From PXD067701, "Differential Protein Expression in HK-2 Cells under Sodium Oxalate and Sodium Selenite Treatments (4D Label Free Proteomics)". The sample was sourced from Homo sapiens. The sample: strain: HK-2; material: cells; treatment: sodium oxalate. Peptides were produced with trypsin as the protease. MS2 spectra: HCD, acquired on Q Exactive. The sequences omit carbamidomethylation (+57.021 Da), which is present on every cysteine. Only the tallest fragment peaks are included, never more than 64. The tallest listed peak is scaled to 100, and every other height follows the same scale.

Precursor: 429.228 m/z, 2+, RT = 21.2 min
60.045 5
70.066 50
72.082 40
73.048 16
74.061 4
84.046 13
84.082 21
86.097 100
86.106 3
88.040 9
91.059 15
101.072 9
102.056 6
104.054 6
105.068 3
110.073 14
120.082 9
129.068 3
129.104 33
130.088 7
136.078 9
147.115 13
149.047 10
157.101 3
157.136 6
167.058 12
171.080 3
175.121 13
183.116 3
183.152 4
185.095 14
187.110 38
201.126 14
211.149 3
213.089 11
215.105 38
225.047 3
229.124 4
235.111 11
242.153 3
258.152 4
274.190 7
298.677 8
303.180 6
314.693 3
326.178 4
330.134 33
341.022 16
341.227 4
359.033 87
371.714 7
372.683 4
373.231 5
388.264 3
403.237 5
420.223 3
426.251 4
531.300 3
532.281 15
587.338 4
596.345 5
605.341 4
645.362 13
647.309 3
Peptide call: DPLEEVR
Estimated confidence: 0.85
Chemical formula: C36H60N10O14
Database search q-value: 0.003
From protein: Stalled ribosome sensor GCN1 (GCN1, Q92616)
Residues: 2016-2022
Residues whose order the peaks leave open: none
Annotation: immonium L/I (86.097); immonium P (70.066); immonium V (72.082); y4+ (532.281); a2+ (185.095); immonium E-H2O (84.046); y5+ (645.362); y1+ (175.121); b2+ (213.089); a1+ (88.040); y2+ (274.190); y6++ (371.714); immonium E (102.056); y3+ (403.237); b3+ (326.178); prec-H2O++ (420.223)